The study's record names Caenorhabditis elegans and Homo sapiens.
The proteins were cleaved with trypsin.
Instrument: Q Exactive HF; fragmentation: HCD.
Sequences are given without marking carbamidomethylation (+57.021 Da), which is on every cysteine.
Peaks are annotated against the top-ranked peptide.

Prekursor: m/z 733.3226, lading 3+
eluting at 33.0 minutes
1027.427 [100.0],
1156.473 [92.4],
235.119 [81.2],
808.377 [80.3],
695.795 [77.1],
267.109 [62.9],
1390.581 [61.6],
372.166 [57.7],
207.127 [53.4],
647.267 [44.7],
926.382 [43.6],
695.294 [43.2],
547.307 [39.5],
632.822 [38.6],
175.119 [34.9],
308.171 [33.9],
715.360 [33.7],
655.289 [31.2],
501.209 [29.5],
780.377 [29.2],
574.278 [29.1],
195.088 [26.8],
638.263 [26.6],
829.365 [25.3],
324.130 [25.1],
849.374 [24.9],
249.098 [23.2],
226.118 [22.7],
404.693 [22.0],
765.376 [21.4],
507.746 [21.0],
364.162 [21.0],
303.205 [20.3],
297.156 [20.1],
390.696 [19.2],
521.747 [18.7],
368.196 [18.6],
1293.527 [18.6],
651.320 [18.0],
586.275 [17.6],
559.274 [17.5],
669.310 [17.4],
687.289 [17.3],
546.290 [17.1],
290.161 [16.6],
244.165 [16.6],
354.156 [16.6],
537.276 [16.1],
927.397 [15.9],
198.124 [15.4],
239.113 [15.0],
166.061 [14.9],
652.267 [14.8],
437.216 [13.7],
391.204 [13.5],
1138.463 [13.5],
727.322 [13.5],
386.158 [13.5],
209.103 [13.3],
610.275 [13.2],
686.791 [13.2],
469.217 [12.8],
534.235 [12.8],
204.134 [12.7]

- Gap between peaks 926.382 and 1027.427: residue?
  gap=101.045; residue=threonine (T); residue mass=101.048

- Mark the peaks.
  {"y1": 175.12, "y4": 537.28, "y5": 651.32, "y7": 926.38, "y8": 1027.43, "y9": 1156.47, "y10": 1293.53, "y10++": 647.27, "y11": 1390.58, "y11++": 695.80, "y14++": 849.37, "y16+++": 655.29, "b3": 372.17, "b4": 501.21, "b5": 638.26, "b6": 695.29, "b7": 808.38, "b7++": 404.69, "b9++": 521.75, "b10++": 586.28, "y9-H2O": 1138.46, "y11-H2O++": 686.79, "y11-NH3++": 687.29, "b3-H2O": 354.16, "a5": 610.28, "a7": 780.38, "prec-H2O+++": 727.32, "HG internal": 195.09, "AH internal": 209.10, "PH internal": 235.12, "HE-CO internal": 239.11, "HE-H2O internal": 249.10, "HE internal": 267.11, "HGI internal": 308.17, "EHG internal": 324.13, "PHE internal": 364.16, "EHGI internal": 437.22}

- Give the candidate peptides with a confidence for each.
  YAHEHGIPHETCN(deam)NYQAR (90%); else YAHEHGIPHETCNN(deam)YQAR (5%)
Localization is not certain.